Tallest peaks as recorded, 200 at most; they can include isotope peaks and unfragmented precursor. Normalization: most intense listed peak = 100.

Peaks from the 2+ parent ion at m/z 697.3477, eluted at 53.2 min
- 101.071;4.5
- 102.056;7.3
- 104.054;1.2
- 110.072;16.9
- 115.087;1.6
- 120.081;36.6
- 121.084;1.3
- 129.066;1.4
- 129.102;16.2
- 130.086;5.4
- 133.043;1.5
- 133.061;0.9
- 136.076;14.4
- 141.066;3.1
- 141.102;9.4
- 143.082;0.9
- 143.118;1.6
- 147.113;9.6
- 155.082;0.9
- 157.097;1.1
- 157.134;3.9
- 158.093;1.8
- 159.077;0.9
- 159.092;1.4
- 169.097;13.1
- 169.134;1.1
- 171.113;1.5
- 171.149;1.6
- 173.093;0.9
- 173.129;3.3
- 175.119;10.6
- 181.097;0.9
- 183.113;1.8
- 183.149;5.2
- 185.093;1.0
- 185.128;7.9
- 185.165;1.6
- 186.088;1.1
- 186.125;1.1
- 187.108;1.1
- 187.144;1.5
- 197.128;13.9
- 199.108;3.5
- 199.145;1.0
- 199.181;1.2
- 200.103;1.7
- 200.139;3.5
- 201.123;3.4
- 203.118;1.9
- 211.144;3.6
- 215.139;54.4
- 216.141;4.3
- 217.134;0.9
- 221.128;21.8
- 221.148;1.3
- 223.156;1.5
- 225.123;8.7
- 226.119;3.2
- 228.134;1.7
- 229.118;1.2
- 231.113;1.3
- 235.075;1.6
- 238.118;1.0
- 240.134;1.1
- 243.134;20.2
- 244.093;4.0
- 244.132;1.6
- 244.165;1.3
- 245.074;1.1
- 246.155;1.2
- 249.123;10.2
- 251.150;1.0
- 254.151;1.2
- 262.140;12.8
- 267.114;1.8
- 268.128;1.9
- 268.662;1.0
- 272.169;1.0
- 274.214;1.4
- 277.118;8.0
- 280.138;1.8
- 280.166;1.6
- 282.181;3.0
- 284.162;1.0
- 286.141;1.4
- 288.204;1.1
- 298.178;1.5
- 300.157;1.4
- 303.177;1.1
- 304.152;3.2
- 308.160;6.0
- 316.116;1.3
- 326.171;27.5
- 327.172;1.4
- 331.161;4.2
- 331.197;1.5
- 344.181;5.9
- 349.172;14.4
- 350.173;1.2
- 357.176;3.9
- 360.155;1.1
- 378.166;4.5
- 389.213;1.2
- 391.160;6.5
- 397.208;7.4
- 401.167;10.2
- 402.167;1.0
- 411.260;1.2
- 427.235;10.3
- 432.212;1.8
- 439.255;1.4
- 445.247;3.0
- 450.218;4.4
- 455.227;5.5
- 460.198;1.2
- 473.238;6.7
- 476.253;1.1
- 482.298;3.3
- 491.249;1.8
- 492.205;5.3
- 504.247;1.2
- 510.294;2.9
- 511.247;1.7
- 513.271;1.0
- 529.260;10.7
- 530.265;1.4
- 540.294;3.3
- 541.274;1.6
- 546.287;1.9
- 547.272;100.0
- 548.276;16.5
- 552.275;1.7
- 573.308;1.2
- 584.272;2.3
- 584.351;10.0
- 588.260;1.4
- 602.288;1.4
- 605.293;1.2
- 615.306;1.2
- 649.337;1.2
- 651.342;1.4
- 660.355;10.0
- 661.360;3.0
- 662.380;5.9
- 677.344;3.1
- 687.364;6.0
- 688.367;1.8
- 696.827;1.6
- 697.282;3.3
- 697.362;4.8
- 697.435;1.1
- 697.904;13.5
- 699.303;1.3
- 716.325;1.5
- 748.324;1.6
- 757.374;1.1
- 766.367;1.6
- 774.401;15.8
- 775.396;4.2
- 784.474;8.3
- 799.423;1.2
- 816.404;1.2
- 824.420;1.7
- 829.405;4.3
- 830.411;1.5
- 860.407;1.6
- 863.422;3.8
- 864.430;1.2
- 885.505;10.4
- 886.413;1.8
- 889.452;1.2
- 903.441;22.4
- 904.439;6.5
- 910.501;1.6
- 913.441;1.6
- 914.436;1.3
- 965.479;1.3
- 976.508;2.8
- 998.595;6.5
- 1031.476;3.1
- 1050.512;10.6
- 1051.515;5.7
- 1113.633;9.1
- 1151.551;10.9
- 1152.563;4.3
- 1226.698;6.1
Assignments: 147.113 y1; 262.140 y2; 349.172 y3; 450.218 y4; 547.272 y5; 660.355 y6; 774.401 y7; 903.441 y8; 1050.512 y9; 1151.551 y10; 243.134 b2; 344.181 b3; 491.249 b4; 129.102 y1-H2O; 130.086 y1-NH3; 331.161 y3-H2O; 432.212 y4-H2O; 529.260 y5-H2O; 757.374 y7-NH3; 886.413 y8-NH3; 225.123 b2-H2O; 326.171 b3-H2O; 473.238 b4-H2O; 602.288 b5-H2O; 716.325 b6-H2O; 829.405 b7-H2O; 102.056 a1; 215.139 a2; 171.113 int. PT-CO; 181.097 int. PT-H2O; 183.149 int. IP-CO; 199.108 int. PT; 200.139 int. NI-CO; 211.144 int. IP; 221.128 int. TF-CO; 228.134 int. NI; 231.113 int. TF-H2O; 244.093 int. EN; 249.123 int. TF; 268.128 int. PTS-H2O; 277.118 int. FE; 286.141 int. PTS; 357.176 int. ENI; 360.155 int. TFE-H2O; 378.166 int. TFE; 391.160 int. FEN; 401.167 int. PTSN[Deamidated]; 492.205 int. TFEN; 504.247 int. FENI; 120.081 imm(F); 121.084 imm(F) isotope; 216.141 a2 isotope; 327.172 b3-H2O isotope; 350.173 y3 isotope; 402.167 int. PTSN[Deamidated] isotope; 530.265 y5-H2O isotope; 548.276 y5 isotope; 661.360 y6 isotope; 830.411 b7-H2O isotope; 904.439 y8 isotope; 1051.515 y9 isotope; 1152.563 y10 isotope
Leading candidate: ELTFENIPTSN[Deamidated]K
P(correct): 99%
Modifications: deamidation on N11; Elemental formula: C61H96N14O23; Calculated monoisotopic mass: 1392.6773 Da; Bond coverage: 10 of 11; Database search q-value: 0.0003; Source protein: Uncharacterized protein (MXAN_2526, Q1D9C8); Residues: 90-101

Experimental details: Sampled organism(s): Myxococcus xanthus DK 1622. Conditions of this sample: strain: DK1622 derivative. The proteins were cleaved with trypsin. Instrument used: Q Exactive.